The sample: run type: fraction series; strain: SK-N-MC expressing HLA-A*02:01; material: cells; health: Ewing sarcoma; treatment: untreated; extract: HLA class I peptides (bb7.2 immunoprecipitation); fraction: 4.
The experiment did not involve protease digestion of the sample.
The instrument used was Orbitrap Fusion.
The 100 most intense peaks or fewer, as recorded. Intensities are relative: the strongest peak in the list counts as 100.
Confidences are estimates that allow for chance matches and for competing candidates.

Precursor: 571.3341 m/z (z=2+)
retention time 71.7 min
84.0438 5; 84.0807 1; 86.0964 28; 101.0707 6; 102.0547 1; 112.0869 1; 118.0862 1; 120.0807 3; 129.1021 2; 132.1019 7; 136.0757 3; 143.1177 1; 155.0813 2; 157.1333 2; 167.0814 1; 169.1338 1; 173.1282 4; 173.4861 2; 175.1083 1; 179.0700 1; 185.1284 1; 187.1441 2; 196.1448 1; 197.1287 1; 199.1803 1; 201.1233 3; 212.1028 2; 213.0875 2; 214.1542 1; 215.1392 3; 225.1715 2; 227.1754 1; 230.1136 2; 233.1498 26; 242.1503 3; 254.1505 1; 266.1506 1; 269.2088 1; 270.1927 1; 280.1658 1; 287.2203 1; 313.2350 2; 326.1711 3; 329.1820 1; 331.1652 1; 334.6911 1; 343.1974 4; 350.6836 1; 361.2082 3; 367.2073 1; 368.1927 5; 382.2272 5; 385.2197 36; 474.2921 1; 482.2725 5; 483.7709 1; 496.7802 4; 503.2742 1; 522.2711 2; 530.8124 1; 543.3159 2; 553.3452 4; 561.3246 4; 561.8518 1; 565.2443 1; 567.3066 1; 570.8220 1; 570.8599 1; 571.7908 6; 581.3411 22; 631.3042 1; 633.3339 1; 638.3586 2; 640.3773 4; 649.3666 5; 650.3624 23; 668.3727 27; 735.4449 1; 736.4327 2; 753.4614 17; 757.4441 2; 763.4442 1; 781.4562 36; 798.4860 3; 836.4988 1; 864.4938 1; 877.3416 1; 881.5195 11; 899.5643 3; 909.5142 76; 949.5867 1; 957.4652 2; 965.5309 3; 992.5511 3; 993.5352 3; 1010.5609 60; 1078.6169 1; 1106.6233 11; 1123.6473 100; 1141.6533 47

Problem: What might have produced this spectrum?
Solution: RLDPVSLQTL - 99%

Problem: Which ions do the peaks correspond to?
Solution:
132.1019  y_1
233.1498  y_2
361.2082  y_3
474.2921  y_4
561.3246  y_5
757.4441  y_7
270.1927  b_2
385.2197  b_3
482.2725  b_4
581.3411  b_5
668.3727  b_6
334.6911  b_6²⁺
781.4562  b_7
909.5142  b_8
1010.5609  b_9
215.1392  y_2-H2O
343.1974  y_3-H2O
543.3159  y_5-H2O
367.2073  b_3-H2O
368.1927  b_3-NH3
650.3624  b_6-H2O
763.4442  b_7-H2O
382.2272  b_7-H2O²⁺
992.5511  b_9-H2O
993.5352  b_9-NH3
496.7802  b_9-H2O²⁺
553.3452  a_5
640.3773  a_6
753.4614  a_7
881.5195  a_8
1141.6533  prec
169.1338  int. PV-CO
173.1282  int. SL-CO
197.1287  int. PV
201.1233  int. SL
212.1028  int. QT-H2O
213.0875  int. DP
214.1542  int. LQ-CO
230.1136  int. QT
242.1503  int. LQ
326.1711  int. LDP
329.1820  int. SLQ
84.0438  Q-NH3 immonium
86.0964  L/I immonium
101.0707  Q immonium
112.0869  R-NH3 immonium

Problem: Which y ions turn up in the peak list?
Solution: y1, y2, y3, y4, y5 and y7.

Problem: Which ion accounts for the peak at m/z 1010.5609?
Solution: m/z 1010.5609, ion b_9, the first 9 residues (RLDPVSLQT), charge 1+.